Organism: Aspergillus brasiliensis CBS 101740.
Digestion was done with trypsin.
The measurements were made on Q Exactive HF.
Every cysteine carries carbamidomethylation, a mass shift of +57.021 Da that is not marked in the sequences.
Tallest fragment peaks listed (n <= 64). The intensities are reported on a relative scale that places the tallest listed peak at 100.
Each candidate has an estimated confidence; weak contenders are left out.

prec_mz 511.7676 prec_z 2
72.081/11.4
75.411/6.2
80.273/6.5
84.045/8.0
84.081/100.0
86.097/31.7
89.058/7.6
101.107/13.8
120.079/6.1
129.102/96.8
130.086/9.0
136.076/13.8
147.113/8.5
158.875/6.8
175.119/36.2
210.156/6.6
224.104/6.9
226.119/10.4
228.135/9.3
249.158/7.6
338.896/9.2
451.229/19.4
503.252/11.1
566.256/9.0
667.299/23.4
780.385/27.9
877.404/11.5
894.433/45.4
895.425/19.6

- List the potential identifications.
  1. KNLTDFER, confident

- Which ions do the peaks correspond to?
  [(84.081, "K-NH3 immonium"), (894.433, "y7"), (175.119, "y1"), (86.097, "L/I immonium"), (780.385, "y6"), (667.299, "y5"), (451.229, "y3"), (101.107, "a1"), (877.404, "y7-NH3"), (503.252, "prec-NH3(2+)"), (226.119, "b2-NH3"), (228.135, "int(NL)"), (566.256, "y4"), (84.045, "E-H2O immonium"), (120.079, "F immonium")]